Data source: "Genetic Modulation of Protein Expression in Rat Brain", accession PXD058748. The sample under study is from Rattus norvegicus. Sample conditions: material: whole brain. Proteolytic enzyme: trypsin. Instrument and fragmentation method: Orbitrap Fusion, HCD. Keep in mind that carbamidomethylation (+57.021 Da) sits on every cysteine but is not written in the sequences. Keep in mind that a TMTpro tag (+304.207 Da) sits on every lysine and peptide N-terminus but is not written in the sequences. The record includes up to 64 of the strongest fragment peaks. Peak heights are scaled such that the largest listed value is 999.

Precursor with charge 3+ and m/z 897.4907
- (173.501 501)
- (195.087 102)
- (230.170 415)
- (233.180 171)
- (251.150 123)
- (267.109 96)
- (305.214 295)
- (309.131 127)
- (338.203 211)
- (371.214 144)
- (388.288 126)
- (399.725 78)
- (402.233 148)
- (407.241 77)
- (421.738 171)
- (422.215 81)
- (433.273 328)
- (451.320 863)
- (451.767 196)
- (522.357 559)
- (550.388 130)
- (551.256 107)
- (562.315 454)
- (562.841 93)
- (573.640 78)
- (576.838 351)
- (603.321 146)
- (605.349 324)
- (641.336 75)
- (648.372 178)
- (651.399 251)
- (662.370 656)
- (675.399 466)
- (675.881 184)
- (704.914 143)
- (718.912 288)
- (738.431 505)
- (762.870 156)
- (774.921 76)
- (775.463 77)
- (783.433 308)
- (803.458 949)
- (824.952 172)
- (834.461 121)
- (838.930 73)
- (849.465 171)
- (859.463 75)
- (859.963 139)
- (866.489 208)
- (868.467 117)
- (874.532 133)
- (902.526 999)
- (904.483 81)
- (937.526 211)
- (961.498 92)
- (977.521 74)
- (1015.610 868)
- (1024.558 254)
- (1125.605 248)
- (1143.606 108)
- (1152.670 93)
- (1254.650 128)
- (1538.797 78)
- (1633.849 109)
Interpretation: QELQVLHGNLETSAQSEAK
How sure: secure
Mods: only the fixed ones
Calculated mass: 2689.4532 Da
Mass error: -1.1 ppm
Explained intensity: 72%
Bonds covered: 18 of 18
Protein: Huntingtin interacting protein 1 (Hip1, A0ABK0LGQ7)
Organism: Rattus norvegicus
Precursor neutral mass: 2689.450 Da
Order not shown by the fragments: none
What each peak is:
m/z 195.087: int(HG)
m/z 251.150: int(LH)
m/z 305.214: tag ion
m/z 309.131: int(HGN)
m/z 407.241: int(VLHG)
m/z 422.215: int(LHGN)
m/z 433.273: b1
m/z 451.320: y1
m/z 522.357: y2
m/z 562.315: b2
m/z 576.838: b7 2+
m/z 605.349: b8 2+
m/z 651.399: y3
m/z 662.370: b9 2+
m/z 675.399: b3
m/z 718.912: b10 2+
m/z 738.431: y4
m/z 774.921: b11-NH3 2+
m/z 775.463: a4
m/z 783.433: b11 2+
m/z 803.458: b4
m/z 824.952: b12-H2O 2+
m/z 849.465: y5-NH3
m/z 866.489: y5
m/z 868.467: b13-H2O 2+
m/z 874.532: a5
m/z 902.526: b5
m/z 904.483: b14-NH3 2+
m/z 937.526: y6
m/z 1015.610: b6
m/z 1024.558: y7
m/z 1125.605: y8
m/z 1152.670: b7
m/z 1254.650: y9
m/z 1538.797: y12